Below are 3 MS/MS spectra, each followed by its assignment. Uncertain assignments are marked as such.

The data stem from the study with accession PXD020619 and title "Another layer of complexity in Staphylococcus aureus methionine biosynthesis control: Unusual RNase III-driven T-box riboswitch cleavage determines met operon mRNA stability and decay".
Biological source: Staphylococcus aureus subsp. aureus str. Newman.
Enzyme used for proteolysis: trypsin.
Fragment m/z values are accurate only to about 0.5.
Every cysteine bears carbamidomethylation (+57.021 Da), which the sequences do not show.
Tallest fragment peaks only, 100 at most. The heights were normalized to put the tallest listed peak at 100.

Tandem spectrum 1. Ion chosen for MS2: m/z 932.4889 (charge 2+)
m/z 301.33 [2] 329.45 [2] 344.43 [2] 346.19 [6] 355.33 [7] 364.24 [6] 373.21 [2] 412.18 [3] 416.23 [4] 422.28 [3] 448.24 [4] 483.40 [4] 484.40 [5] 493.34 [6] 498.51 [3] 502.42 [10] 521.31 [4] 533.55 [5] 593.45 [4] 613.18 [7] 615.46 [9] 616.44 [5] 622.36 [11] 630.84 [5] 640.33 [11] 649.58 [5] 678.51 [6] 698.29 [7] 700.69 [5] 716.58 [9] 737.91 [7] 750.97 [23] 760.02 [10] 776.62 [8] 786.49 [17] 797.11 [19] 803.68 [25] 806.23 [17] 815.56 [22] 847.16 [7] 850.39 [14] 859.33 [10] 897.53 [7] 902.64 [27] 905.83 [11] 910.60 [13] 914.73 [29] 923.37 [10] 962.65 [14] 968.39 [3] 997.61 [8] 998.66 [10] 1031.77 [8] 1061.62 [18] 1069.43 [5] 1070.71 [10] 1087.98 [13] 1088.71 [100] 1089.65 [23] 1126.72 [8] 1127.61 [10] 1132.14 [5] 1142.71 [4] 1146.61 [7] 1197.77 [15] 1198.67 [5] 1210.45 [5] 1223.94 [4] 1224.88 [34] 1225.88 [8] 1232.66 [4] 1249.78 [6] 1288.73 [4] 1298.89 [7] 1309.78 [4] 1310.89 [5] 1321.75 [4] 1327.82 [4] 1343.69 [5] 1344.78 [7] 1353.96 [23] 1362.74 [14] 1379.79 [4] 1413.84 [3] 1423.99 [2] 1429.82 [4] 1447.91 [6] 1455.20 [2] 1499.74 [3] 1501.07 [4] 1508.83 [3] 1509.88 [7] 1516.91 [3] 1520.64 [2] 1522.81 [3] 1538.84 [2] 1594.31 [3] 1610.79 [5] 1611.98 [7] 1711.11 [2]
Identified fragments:
b3-H2O	346.19
y3	355.33
b3	364.24
a4	483.40
y4-H2O	484.40
b4-H2O	493.34
y4	502.42
y5	615.46
y5 isotope	616.44
b5-H2O	622.36
b5	640.33
y6	716.58
y13^2+	750.97
b6	776.62
y7-NH3	786.49
y7	803.68
b14^2+	806.23
b7-H2O or y14^2+	815.56
y15^2+	859.33
y8	902.64
p-H2O^2+	923.37
b8	962.65
y9	1031.77
b9	1061.62
y10-H2O	1070.71
y10	1088.71
y10 isotope	1089.65
y11	1224.88
y11 isotope	1225.88
b11-NH3	1232.66
b11	1249.78
b12-H2O	1344.78
y12	1353.96
b12	1362.74
y13	1501.07
b13	1509.88
b14	1610.79
y14-H2O	1611.98
Rank 1: FSEFEK[+8.0142]GEVSTLFTVK[+8.0142] (confidence 99%)
Bond coverage: 13 of 15; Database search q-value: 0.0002; Protein: Uncharacterized protein (NWMN_0347, A0A0H3K6W6); Precursor neutral mass: 1862.963 Da; Order not fixed by the main ion series: S2-E3, V15-K16

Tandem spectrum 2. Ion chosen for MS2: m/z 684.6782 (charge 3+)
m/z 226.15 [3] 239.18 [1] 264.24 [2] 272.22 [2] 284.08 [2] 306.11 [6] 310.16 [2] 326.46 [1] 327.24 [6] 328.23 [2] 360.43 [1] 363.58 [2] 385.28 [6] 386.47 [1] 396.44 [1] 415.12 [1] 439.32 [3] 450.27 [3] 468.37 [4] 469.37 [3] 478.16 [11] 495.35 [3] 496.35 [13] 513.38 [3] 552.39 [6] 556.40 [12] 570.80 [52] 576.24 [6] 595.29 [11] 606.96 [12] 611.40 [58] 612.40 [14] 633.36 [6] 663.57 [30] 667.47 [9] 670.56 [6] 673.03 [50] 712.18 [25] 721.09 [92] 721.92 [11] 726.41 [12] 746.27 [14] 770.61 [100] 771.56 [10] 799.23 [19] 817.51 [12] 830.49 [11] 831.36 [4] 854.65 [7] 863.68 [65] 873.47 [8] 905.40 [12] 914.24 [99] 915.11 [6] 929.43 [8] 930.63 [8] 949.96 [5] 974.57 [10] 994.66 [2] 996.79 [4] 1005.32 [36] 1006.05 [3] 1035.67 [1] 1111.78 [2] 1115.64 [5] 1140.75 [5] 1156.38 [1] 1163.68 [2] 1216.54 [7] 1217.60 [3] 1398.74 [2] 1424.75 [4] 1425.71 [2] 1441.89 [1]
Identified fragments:
b2	226.15
y2	272.22
b3-NH3	310.16
b3	327.24
y3	385.28
y3 isotope	386.47
b4-H2O	495.35
y4-H2O or b4-NH3	496.35
b4	513.38
y9^2+	556.40
y14^3+	576.24
b5-NH3	595.29
y10^2+	606.96
y5	611.40
y11^2+	663.57
y12-H2O^2+ or b12-H2O^2+	712.18
y12^2+	721.09
y6	726.41
y13^2+	770.61
y14-H2O^2+	854.65
y14^2+	863.68
y7	873.47
y15-H2O^2+ or y15-NH3^2+	905.40
y15^2+	914.24
y8	974.57
b12-NH3	1424.75
b12-NH3 isotope	1425.71
Rank 1: [+26.0157]-QATWVDLTHTFDPEIPR (confidence 80%)
Precursor neutral mass: 2051.013 Da

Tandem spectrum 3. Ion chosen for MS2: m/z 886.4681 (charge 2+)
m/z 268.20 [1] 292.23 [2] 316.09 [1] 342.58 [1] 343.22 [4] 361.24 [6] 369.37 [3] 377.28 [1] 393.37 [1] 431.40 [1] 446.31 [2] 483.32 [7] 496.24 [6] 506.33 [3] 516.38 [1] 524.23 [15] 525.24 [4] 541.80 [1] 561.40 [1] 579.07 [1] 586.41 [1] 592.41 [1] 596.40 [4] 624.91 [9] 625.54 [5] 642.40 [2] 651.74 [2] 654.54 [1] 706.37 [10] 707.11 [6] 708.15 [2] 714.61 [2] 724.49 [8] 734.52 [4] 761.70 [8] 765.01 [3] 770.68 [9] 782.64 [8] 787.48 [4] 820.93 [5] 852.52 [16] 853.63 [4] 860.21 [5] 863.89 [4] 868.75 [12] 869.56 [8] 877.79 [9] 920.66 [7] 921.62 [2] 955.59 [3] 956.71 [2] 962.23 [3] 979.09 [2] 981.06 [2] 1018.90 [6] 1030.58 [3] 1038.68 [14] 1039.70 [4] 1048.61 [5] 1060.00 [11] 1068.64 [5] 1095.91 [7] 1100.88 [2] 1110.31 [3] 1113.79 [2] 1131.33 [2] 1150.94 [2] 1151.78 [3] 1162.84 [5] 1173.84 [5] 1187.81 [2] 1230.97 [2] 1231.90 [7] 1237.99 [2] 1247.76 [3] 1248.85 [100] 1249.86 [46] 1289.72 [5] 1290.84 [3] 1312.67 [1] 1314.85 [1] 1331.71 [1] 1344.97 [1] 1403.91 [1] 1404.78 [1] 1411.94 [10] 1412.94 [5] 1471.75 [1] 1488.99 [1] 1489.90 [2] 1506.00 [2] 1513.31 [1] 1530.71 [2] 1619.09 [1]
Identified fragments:
b3-H2O	343.22
b3	361.24
y3	369.37
y4	483.32
a4	496.24
b4-H2O	506.33
b4	524.23
b4 isotope	525.24
y5	596.40
y10^2+	624.91
a6 or y11^2+	706.37
y6	724.49
b6	734.52
y12-H2O^2+	761.70
y12^2+	770.68
y7	852.52
y7 isotope	853.63
p-H2O^2+	877.79
b7	920.66
b7 isotope	921.62
b8-H2O	1030.58
y8	1038.68
y8 isotope	1039.70
b8	1048.61
y9	1151.78
y10-NH3	1231.90
y10	1248.85
y10 isotope	1249.86
b10	1289.72
b10 isotope	1290.84
y11	1411.94
y11 isotope	1412.94
Rank 1: MTQYPLWQQLNTLK[+8.0142] (confidence 99%)
Bond coverage: 10 of 13; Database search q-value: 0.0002; Protein: Uncharacterized protein (NWMN_0347, A0A0H3K6W6); Precursor neutral mass: 1770.922 Da; Order not fixed by the main ion series: M1-T2, T12-K14